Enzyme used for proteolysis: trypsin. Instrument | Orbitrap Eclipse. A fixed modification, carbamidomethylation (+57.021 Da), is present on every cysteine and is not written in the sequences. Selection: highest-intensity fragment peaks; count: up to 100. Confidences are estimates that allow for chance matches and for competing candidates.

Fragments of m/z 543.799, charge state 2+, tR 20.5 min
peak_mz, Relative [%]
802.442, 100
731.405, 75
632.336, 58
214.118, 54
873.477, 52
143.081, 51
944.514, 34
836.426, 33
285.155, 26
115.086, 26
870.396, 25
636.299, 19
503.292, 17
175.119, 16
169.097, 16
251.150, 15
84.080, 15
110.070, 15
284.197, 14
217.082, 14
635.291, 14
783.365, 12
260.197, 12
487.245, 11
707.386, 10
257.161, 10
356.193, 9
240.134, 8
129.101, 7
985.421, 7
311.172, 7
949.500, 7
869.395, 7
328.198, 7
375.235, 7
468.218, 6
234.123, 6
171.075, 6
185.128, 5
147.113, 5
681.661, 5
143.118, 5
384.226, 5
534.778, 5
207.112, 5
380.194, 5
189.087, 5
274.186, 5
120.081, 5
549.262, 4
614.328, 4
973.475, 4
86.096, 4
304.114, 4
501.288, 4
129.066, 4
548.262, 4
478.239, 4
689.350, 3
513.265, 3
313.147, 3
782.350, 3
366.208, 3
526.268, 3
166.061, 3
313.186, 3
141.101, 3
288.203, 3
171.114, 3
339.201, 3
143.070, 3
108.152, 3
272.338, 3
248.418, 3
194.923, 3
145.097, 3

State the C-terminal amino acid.
Arginine (R).

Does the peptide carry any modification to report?
No.

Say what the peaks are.
175.119 y1
274.186 y2
375.235 y3
503.292 y4
632.336 y5
731.405 y6
366.208 y6²⁺
802.442 y7
873.477 y8
944.514 y9
143.081 b2
214.118 b3
285.155 b4
356.193 b5
257.161 y2-NH3
614.328 y5-H2O
115.086 a2
328.198 a5
143.118 internal AV-CO
171.114 internal AV
313.186 internal AAAV

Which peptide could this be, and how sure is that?
AAAAAVEQTVR
Estimated confidence: 0.99

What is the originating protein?
N-alpha-acetyltransferase 40 (TGME49_230060, A0A125YH14), residues 51 to 61.